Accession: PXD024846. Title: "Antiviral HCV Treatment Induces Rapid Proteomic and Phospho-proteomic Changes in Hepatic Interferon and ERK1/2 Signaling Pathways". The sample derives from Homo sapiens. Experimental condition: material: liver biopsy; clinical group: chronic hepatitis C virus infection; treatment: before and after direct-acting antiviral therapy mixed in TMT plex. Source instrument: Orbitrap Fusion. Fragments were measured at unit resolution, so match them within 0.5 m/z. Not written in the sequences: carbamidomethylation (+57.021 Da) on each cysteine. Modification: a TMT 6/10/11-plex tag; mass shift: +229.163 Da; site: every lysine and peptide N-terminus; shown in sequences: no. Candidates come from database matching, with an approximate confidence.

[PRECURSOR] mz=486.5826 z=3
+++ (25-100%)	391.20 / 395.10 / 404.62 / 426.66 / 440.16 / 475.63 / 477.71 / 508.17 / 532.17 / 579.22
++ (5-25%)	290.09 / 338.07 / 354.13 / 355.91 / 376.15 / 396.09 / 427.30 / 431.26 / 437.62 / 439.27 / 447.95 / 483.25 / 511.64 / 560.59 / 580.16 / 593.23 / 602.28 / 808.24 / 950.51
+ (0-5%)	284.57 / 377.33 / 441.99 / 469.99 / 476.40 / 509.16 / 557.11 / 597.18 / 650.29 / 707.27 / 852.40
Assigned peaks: {"440.16": "b7²⁺", "579.22": "y5", "395.10": "y3", "426.66": "b8-H3PO4²⁺", "391.20": "b7-H3PO4²⁺", "475.63": "b8²⁺", "508.17": "y4", "532.17": "b9²⁺", "404.62": "b6²⁺", "376.15": "b5²⁺", "483.25": "b9-H3PO4²⁺", "580.16": "y5 13C", "808.24": "b6", "338.07": "y2", "431.26": "y9²⁺ or b7-H2O²⁺", "355.91": "b6-H3PO4²⁺", "290.09": "y5²⁺", "354.13": "y7²⁺", "950.51": "b8", "511.64": "b10-H3PO4²⁺", "560.59": "b10²⁺", "593.23": "b11-H3PO4²⁺", "396.09": "y3 13C", "707.27": "y7", "650.29": "y6", "509.16": "y4 13C", "852.40": "b8-H3PO4", "597.18": "b3"}
Candidates, best first:
1) SLS[+79.9663]PGGAALGYR: 70%
2) S[+79.9663]LSPGGAALGYR: 25%
From protein: RNA-binding protein 15 (RBM15, Q96T37)
Location: 292-303
Protein's organism: Homo sapiens